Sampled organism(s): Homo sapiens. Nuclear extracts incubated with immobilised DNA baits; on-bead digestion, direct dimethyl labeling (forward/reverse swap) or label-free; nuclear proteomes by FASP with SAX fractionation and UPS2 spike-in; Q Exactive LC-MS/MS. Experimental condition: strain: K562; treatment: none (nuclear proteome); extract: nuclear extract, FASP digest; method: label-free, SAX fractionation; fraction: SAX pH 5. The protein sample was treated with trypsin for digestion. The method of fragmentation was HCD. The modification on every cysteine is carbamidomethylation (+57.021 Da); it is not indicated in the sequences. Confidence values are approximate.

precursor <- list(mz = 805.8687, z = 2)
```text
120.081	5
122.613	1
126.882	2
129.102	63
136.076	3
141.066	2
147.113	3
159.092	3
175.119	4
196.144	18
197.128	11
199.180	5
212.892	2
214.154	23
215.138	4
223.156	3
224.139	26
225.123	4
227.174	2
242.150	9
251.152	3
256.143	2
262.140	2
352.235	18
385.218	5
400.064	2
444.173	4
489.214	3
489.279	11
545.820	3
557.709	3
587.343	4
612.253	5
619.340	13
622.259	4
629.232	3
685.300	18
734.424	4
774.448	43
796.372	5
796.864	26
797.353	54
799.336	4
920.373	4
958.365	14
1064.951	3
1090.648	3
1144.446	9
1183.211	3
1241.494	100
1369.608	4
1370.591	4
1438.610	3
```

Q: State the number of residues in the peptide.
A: Its length is 11 residues.

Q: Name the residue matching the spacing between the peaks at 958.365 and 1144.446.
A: They sit 186.081 apart, and that matches tryptophan (W) (residue mass 186.079).

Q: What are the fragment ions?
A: [(175.119, "y1 +R"), (612.253, "y4 +YCN"), (958.365, "y6 +CW"), (1144.446, "y7 +W"), (1241.494, "y8 +P"), (1369.608, "y9 +K"), (685.300, "y9^2+"), (242.150, "b2 +QL"), (224.139, "b2-H2O"), (225.123, "b2-NH3"), (352.235, "b3-H2O"), (796.372, "b6-NH3"), (214.154, "a2"), (796.864, "p-H2O^2+"), (797.353, "p-NH3^2+"), (444.173, "int PWC"), (136.076, "imm(Y)"), (159.092, "imm(W)")]

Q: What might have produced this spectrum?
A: QLKPWCWYCNR
Assignment confidence: 99%

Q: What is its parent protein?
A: BUB3-interacting and GLEBS motif-containing protein ZNF207 (ZNF207, O43670), residues 8 to 18.

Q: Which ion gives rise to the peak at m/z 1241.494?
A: The ion y8 accounts for m/z 1241.494: the last 8 residues (PWCWYCNR), charge 1+.